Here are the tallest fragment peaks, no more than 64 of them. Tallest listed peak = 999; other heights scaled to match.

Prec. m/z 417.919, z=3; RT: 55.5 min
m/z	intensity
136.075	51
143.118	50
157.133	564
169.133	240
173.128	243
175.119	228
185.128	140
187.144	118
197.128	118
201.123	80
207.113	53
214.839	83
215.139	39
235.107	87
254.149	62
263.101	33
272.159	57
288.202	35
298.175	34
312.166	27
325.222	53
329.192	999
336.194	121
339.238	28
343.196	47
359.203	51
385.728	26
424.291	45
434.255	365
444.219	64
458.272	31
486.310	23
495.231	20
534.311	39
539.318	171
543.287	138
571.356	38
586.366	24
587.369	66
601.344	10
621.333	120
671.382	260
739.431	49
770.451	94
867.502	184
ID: ALSLPVKVDPGR
Chance of being right: 99%
Mods: none | Bond coverage: 9 of 11 | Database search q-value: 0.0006 | Measured neutral mass: 1250.735 Da
Ion assignments: 175.119 [y1], 329.192 [y3], 444.219 [y4], 543.287 [y5], 671.382 [y6], 336.194 [y6^2], 770.451 [y7], 385.728 [y7^2], 867.502 [y8], 434.255 [y8^2], 534.311 [y10^2], 185.128 [b2], 272.159 [b3], 539.318 [b11^2], 312.166 [y3-NH3], 254.149 [b3-H2O], 157.133 [a2], 169.133 [int PV-CO], 173.128 [int LS-CO], 197.128 [int PV], 201.123 [int LS], 298.175 [int SLP], 325.222 [int PVK], 343.196 [int KVD], 424.291 [int PVKV]

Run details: Digestion: trypsin. Which instrument? Q Exactive.